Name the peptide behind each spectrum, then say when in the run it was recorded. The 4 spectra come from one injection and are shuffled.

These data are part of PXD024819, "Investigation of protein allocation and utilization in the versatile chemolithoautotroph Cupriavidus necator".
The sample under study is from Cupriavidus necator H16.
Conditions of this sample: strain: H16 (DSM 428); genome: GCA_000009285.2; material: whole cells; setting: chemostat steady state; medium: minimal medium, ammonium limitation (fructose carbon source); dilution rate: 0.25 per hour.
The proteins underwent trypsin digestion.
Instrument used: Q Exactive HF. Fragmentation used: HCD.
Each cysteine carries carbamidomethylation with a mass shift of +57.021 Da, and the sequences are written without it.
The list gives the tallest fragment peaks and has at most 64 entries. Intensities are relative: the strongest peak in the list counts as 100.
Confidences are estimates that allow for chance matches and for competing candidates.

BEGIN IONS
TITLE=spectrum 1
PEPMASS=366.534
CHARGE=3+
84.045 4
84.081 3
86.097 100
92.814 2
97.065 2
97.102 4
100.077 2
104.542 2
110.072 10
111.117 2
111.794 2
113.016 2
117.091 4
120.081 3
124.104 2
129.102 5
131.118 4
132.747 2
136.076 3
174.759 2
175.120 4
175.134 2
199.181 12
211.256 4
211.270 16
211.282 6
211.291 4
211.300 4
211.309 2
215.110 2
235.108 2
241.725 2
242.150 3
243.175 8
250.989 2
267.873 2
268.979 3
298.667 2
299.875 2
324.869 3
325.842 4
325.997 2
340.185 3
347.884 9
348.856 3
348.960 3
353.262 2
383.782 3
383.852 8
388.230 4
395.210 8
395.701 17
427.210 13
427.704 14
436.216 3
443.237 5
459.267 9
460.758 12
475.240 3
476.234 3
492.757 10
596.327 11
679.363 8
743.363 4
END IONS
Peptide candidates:
- ILQM[+15.9949]HANVR (prob. 99%)
Fragment assignments:
84.045 imm(Q-NH3)
86.097 imm(L/I)
110.072 imm(H)
175.120 y(1)
199.181 a(2)
242.150 internal LQ
298.667 y(5)^2
388.230 y(3)
427.704 y(7)-NH3^2
436.216 y(7)^2
459.267 y(4)
460.758 y(8)-CH4SO^2
492.757 y(8)^2
596.327 y(5)
679.363 y(6)-CH4SO
743.363 y(6)
tR = 16.7 min

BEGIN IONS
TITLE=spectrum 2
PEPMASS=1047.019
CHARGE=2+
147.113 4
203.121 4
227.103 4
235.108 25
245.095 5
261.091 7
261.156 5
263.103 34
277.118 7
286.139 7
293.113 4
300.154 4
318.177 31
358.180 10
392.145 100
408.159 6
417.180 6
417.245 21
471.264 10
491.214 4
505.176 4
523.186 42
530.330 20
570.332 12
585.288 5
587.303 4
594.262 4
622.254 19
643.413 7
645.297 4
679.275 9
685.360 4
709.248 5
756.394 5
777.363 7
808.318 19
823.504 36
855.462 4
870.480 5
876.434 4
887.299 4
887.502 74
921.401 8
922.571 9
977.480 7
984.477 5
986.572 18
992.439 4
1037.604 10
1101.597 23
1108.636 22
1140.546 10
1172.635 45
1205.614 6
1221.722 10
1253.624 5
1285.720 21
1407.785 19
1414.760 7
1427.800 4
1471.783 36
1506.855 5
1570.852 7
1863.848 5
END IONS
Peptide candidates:
- DFEMVGEIADVPM[+15.9949]ILVGNK (prob. 99%)
Fragment assignments:
147.113 y(1)
235.108 a(2)
245.095 b(2)-H2O
261.091 internal EM
261.156 y(2)
263.103 b(2)
277.118 internal FE
286.139 internal VGE
300.154 internal GEI
318.177 y(3)
358.180 internal PM[+15.9949]I
392.145 b(3)
408.159 internal FEM
417.180 internal EMVG
417.245 y(4)
471.264 internal PM[+15.9949]IL
505.176 b(4)-H2O
523.186 b(4)
530.330 y(5)
570.332 internal PM[+15.9949]ILV
594.262 a(5)
622.254 b(5)
643.413 y(6)
679.275 b(6)
808.318 b(7)
823.504 y(8)-CH4SO
870.480 y(8)-NH3
887.502 y(8)
921.401 b(8)
922.571 y(9)-CH4SO
986.572 y(9)
992.439 b(9)
1037.604 y(10)-CH4SO
1101.597 y(10)
1108.636 y(11)-CH4SO
1172.635 y(11)
1221.722 y(12)-CH4SO
1285.720 y(12)
1407.785 y(14)-CH4SO
1414.760 y(13)
1471.783 y(14)
1506.855 y(15)-CH4SO
1570.852 y(15)
tR = 69.3 min

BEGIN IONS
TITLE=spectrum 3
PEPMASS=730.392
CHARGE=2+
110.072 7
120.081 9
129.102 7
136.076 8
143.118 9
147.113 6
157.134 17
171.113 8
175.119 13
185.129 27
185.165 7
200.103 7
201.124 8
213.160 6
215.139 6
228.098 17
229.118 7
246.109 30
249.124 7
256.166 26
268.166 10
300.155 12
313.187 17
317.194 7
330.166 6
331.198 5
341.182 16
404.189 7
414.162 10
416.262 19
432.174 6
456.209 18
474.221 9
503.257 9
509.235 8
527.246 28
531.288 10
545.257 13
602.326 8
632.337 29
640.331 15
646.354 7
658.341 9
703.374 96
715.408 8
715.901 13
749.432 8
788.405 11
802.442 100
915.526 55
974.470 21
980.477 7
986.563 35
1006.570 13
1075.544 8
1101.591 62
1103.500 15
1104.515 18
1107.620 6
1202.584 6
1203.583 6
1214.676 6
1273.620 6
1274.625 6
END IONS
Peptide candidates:
- SGTIDALVATDVAAR (prob. 99%)
Fragment assignments:
143.118 internal VA-CO
157.134 internal AL-CO
171.113 internal VA
175.119 y(1)
185.129 internal AL
185.165 internal LV-CO
201.124 internal ID-CO
213.160 internal LV
215.139 internal TI
228.098 b(3)-H2O
229.118 internal ID
246.109 b(3)
300.155 internal IDA
317.194 y(3)
330.166 internal TID
341.182 b(4)-H2O
416.262 y(4)
456.209 b(5)-H2O
474.221 b(5)
527.246 b(6)-H2O
531.288 y(5)
545.257 b(6)
632.337 y(6)
640.331 b(7)-H2O
658.341 b(7)
703.374 y(7)
802.442 y(8)
915.526 y(9)
986.563 y(10)
1101.591 y(11)
1214.676 y(12)
tR = 44.2 min

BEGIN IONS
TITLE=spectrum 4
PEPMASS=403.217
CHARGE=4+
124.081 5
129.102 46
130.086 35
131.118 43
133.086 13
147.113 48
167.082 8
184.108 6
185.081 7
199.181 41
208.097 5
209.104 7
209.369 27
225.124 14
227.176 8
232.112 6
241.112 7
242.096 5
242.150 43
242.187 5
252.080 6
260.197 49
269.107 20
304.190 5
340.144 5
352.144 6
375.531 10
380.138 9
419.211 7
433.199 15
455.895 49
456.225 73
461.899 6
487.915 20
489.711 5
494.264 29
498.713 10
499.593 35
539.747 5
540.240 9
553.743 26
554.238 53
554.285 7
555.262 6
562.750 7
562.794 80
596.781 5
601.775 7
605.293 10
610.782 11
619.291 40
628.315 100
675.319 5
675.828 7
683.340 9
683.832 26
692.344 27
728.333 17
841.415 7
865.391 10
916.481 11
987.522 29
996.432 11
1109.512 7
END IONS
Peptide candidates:
- ILQMHANQREEIK (prob. 99%)
Fragment assignments:
129.102 y(1)-H2O
130.086 y(1)-NH3
147.113 y(1)
199.181 a(2)
209.104 internal HA
227.176 b(2)
241.112 internal MH-CO
242.150 internal LQ
242.187 y(2)-H2O
260.197 y(2)
269.107 internal MH
340.144 internal MHA
375.531 y(9)^3
419.211 y(10)^3
461.899 y(11)^3
494.264 y(8)^2
499.593 y(12)^3
554.285 y(9)-NH3^2
562.794 y(9)^2
628.315 y(10)^2
675.828 b(11)^2
683.340 y(11)-H2O^2
683.832 y(11)-NH3^2
692.344 y(11)^2
916.481 y(7)
987.522 y(8)
tR = 20.2 min